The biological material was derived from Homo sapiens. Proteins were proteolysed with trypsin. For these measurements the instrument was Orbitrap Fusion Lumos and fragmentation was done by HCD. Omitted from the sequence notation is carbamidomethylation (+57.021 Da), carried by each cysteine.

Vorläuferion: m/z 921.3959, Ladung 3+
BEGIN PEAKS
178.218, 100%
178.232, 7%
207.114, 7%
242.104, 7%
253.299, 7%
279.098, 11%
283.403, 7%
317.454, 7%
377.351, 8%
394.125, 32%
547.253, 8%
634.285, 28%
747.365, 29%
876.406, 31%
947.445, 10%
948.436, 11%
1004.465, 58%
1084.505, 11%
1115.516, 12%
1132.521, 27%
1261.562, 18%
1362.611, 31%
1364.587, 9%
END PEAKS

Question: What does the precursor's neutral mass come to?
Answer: First m/z − 1.00728, then × 3: 2761.166 Da.

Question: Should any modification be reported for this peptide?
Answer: Yes. Reportable: a diglycine remnant of ubiquitin on K9.

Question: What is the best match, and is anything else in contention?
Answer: YDDMATCMK(+114.04)AVTEQGAELSNEER
Certainty: near certain
Close rivals: -

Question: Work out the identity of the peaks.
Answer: {"279.098": "b2", "394.125": "b3", "547.253": "y4", "634.285": "y5", "747.365": "y6", "876.406": "y7", "947.445": "y8", "1004.465": "y9", "1132.521": "y10", "1261.562": "y11", "1362.611": "y12"}

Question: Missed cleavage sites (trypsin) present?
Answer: No missed cleavages.

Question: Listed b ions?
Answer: b2 and b3.

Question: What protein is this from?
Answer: 14-3-3 protein theta (YWHAQ, P27348), residues 19 to 41.